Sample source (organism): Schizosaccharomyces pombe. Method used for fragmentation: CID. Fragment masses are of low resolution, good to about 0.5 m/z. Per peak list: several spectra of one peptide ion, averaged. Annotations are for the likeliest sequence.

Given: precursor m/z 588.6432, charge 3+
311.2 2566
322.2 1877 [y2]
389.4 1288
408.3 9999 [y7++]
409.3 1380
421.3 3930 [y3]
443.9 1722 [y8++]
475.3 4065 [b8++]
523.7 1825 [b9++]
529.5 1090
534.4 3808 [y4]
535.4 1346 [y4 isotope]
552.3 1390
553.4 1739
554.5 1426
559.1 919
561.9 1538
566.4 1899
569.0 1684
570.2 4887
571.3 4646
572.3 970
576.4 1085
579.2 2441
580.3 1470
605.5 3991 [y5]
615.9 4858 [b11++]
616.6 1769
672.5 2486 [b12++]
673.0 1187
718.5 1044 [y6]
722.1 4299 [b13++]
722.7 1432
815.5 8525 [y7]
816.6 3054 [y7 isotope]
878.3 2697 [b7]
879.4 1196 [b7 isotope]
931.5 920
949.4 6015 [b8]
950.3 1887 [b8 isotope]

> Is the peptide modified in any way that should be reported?
Yes, record carbamidomethylation on C6.

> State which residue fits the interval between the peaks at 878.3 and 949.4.
The gap is 71.1, which matches alanine (A), residue mass 71.0.

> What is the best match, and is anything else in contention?
IAQEEC[Carbamidomethyl]FAPIALVFR
P(correct): 99%
Alternatives: nothing close

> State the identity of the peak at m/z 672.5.
It is b12++ at m/z 672.5: the first 12 residues (IAQEECFAPIAL), charge 2+.

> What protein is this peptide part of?
Putative aldehyde dehydrogenase-like protein C21C3 (SPBC21C3.15c, Q9P7K9), residues 370 to 384.

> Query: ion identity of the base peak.
m/z 408.3 is y7++: the last 7 residues (PIALVFR), charge 2+.

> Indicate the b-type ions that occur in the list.
b7, b8, b9, b11, b12 and b13.